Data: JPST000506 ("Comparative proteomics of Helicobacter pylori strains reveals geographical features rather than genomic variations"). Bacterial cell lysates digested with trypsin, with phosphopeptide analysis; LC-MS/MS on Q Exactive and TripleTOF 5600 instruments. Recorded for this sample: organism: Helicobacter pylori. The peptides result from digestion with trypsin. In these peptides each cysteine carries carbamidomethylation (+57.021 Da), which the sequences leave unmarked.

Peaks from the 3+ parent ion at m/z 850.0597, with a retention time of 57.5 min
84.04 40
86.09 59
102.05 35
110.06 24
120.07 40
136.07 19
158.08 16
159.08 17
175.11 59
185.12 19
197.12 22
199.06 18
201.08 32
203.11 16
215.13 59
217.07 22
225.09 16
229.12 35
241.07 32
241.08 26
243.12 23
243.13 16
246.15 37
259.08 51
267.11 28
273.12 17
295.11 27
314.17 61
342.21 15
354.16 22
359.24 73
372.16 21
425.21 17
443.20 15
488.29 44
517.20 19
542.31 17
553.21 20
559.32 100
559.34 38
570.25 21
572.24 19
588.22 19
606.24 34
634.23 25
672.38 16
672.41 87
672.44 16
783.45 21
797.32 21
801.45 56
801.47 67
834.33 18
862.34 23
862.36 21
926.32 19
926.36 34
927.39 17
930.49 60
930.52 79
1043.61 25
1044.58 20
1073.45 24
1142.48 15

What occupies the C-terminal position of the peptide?
Residue: arginine (R).

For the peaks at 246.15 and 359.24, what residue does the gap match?
That is a gap of 113.09, so it matches leucine or isoleucine (L/I) (residue mass 113.08).

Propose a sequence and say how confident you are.
M[Oxidation]FDSHYEFSSEELEEIAEIAR, 0.98

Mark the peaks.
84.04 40 ?
86.09 59 ?
102.05 35 ?
110.06 24 ?
120.07 40 ?
136.07 19 ?
158.08 16 ?
159.08 17 ?
175.11 59 ?
185.12 19 ?
197.12 22 ?
199.06 18 ?
201.08 32 ?
203.11 16 ?
215.13 59 ?
217.07 22 ?
225.09 16 ?
229.12 35 y2-NH3
241.07 32 ?
241.08 26 ?
243.12 23 ?
243.13 16 ?
246.15 37 y2
259.08 51 ?
267.11 28 a2
273.12 17 ?
295.11 27 b2
314.17 61 internal EIA
342.21 15 y3-NH3
354.16 22 ?
359.24 73 y3
372.16 21 ?
425.21 17 ?
443.20 15 ?
488.29 44 y4
517.20 19 internal SHYE
542.31 17 y5-NH3
553.21 20 ?
559.32 100 y5
559.34 38 ?
570.25 21 ?
572.24 19 ?
588.22 19 ?
606.24 34 a5
634.23 25 b5
672.38 16 ?
672.41 87 y6
672.44 16 ?
783.45 21 y7-H2O
797.32 21 b6
801.45 56 y7
801.47 67 ?
834.33 18 ?
862.34 23 b7-CH4SO
862.36 21 ?
926.32 19 b7
926.36 34 ?
927.39 17 ?
930.49 60 y8
930.52 79 ?
1043.61 25 y9
1044.58 20 ?
1073.45 24 ?
1142.48 15 ?

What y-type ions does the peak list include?
y2, y3, y4, y5, y6, y7, y8 and y9.

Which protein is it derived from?
Oxygen-insensitive NADPH nitroreductase (rdxA, V5SJH5, Helicobacter pylori), residues 21 to 41 (shared; other genes: 7).

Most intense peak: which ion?
What appears at m/z 559.32 is y5, namely the last 5 residues (AEIAR), charge 1+.